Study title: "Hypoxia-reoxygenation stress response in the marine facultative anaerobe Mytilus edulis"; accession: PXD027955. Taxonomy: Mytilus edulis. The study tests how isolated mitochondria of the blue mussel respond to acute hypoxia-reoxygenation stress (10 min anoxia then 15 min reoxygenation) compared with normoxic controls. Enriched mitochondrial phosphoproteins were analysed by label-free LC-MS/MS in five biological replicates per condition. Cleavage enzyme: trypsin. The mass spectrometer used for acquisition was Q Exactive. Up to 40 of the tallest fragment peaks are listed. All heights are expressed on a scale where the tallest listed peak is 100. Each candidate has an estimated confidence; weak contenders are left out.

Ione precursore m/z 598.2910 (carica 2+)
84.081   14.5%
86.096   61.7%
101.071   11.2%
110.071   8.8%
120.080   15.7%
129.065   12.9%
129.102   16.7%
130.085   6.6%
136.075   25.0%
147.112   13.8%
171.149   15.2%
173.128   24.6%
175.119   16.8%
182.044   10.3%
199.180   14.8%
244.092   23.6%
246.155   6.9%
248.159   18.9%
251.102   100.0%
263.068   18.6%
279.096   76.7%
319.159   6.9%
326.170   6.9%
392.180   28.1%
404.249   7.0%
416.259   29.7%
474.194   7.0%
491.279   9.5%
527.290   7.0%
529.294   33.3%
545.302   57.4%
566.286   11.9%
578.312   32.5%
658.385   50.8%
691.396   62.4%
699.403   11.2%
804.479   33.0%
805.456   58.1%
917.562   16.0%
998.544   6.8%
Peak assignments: y1 (175.119); y2 (246.155); y4 (416.259); y5 (545.302); y6 (658.385); y7 (805.456); b2 (129.065); b3 (244.092); y5-H2O (527.290); b5-CH4SO (474.194); a2 (101.071); imm. L/I (86.096); imm. F (120.080)
Candidate: GADM(+15.99)FIEGLAR, 0.99
Elemental formula: C51H82N14O17S | Theoretical neutral mass: 1194.5703 Da | Error: -2.4 ppm | Explained intensity: 36% | Bonds covered: 8 of 10 | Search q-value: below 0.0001 | Observed mass: 1194.567 Da
Likely interfering peptide: DYLILSSGVTK (2+), giving y1 (147.112); y2 (248.159); b2 (279.096); b3 (392.180); y4 (404.249); y5 (491.279); y6 (578.312); y7 (691.396); y8 (804.479); y9 (917.562)